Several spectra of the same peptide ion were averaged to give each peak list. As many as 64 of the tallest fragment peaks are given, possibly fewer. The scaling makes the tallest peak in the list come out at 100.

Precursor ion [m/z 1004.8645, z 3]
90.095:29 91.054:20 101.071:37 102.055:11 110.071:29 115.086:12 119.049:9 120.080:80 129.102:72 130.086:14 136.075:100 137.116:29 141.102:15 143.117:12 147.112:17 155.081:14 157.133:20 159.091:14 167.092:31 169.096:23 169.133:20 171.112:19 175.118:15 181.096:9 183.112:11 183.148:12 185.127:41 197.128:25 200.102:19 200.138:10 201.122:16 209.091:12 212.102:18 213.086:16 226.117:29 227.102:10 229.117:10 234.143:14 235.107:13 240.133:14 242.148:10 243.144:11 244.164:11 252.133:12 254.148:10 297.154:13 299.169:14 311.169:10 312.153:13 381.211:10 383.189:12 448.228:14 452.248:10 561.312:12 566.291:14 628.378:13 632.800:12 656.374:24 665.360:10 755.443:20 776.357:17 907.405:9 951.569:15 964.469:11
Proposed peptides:
1) LANK[Malonyl]PGVHIYNLGAGVGSSVLDVVNAFSK | probable
Formula: C135H214N36O42
Monoisotopic mass: 3011.5716 Da
Cleavages seen: 8 of 28
Assignments: 110.071 H immonium, 120.080 F immonium, 129.102 y1-H2O, 130.086 y1-NH3, 136.075 Y immonium, 147.112 y1, 157.133 a2, 185.127 b2, 234.143 y2, 242.148 LGA internal, 254.148 PGV internal, 299.169 b3, 381.211 y3, 452.248 y4, 566.291 y5, 665.360 y6

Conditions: The biological source of the sample is Escherichia coli. MS2 fragmentation method: HCD.